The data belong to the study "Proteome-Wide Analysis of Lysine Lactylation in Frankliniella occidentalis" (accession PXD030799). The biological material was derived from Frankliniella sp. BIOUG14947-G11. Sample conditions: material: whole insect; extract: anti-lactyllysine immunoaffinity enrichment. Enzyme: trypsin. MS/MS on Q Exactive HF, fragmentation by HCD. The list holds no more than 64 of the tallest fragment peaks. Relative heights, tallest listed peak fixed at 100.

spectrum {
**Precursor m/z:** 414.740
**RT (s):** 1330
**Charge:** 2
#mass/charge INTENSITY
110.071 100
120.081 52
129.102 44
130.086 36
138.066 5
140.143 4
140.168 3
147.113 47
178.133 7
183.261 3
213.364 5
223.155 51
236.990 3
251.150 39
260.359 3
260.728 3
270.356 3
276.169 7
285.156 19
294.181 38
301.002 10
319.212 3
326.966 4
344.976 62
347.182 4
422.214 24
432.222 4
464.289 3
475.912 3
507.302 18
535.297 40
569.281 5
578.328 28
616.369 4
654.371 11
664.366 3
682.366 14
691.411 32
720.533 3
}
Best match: HINGLFK (prob. 99%)
Modifications: none; Formula: C39H61N11O9; Intensity explained: 82%; Backbone bonds with an ion: 6 of 6
Fragment assignments:
| m/z | ion |
|---|---|
| 110.071 | H immonium |
| 120.081 | F immonium |
| 129.102 | y1-H2O |
| 130.086 | y1-NH3 |
| 147.113 | y1 |
| 223.155 | a2 |
| 251.150 | b2 |
| 276.169 | y2-H2O |
| 285.156 | internal-ING |
| 294.181 | y2 |
| 347.182 | b3-H2O |
| 422.214 | b4 |
| 432.222 | internal-NGLF |
| 464.289 | y4 |
| 507.302 | a5 |
| 535.297 | b5 |
| 578.328 | y5 |
| 654.371 | a6 |
| 682.366 | b6 |
| 691.411 | y6 |